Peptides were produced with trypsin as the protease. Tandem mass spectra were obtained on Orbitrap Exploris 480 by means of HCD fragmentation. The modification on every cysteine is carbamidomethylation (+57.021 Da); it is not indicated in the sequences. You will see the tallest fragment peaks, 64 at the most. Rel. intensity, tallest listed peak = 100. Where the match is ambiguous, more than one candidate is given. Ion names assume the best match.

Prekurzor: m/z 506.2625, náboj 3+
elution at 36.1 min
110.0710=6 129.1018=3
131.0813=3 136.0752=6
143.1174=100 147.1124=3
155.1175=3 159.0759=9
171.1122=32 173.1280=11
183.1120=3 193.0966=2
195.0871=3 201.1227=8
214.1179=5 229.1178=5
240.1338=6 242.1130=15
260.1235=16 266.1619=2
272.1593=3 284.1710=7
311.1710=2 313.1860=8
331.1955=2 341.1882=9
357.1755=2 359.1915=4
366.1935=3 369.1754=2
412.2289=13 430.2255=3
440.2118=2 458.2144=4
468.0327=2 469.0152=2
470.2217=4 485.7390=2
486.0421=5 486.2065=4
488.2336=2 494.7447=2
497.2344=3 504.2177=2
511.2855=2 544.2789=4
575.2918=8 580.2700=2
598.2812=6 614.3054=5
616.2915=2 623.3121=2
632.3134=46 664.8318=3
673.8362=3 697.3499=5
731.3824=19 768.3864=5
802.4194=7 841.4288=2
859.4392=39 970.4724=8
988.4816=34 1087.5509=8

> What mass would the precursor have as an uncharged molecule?
Evaluating 3 × (m/z − 1.00728) gives 1515.766 Da.

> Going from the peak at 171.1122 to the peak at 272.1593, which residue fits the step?
The residue matching the gap of 101.0471 is threonine (T), residue mass 101.0477.

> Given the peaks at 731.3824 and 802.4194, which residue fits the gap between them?
The distance between the peaks is 71.0370, which fits the residue mass of alanine (A), 71.0371.

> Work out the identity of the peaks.
y1: 147.1124
y2: 284.1710
y3: 341.1882
y4: 412.2289
y5: 575.2918
y6: 632.3134
y7: 731.3824
y7++: 366.1935
y8: 802.4194
y9: 859.4392
y10: 988.4816
y10++: 494.7447
y11: 1087.5509
y11++: 544.2789
y13++: 623.3121
y14++: 673.8362
b2: 171.1122
b3: 272.1593
b5: 430.2255
y1-H2O: 129.1018
y2-H2O: 266.1619
y10-H2O: 970.4724
y10-H2O++: 485.7390
y13-H2O++: 614.3054
y14-H2O++: 664.8318
b4-H2O: 311.1710
b6-H2O: 511.2855
b8-H2O: 697.3499
b9-H2O: 768.3864
a2: 143.1174
TG-CO internal: 131.0813
TG internal: 159.0759
VT-CO internal: 173.1280
VT-H2O internal: 183.1120
GH internal: 195.0871
VT internal: 201.1227
VE internal: 229.1178
TGT-H2O internal: 242.1130
TGT internal: 260.1235
VEGA internal: 357.1755
VTGT internal: 359.1915
H immonium: 110.0710
Y immonium: 136.0752

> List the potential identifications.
{"AVTGTVEGAVGYAGHK": "very high"}

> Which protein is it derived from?
Seed biotin-containing protein SBP65 (HID58_016451, A0ABQ8DMY3, Brassica napus), residues 520 to 535 (not unique: other genes encoding it, 2).

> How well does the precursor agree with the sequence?
theoretical_mz=506.2633; error=-1.6 ppm.